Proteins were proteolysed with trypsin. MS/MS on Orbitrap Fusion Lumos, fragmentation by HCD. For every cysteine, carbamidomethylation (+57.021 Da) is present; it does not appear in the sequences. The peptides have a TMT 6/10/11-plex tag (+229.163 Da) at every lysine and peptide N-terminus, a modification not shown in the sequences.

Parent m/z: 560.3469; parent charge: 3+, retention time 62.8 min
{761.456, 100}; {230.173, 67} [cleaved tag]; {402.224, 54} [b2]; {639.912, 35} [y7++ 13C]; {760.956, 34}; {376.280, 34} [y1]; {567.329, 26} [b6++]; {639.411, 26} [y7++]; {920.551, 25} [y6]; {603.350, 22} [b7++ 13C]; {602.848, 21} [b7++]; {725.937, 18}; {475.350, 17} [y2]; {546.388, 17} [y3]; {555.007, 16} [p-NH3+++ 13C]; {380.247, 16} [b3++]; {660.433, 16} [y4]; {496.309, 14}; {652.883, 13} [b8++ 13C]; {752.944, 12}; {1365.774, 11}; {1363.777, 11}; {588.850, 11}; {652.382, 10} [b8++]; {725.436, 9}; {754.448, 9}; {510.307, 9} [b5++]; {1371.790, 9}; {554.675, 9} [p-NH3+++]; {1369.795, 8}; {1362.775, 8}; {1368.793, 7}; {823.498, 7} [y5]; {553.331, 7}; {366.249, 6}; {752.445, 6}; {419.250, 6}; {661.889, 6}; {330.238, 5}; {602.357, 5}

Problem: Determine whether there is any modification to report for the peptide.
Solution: No modification to report.

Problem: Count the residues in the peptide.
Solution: It contains 9 residues.

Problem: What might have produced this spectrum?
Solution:
  GDKPYNAVK: 99%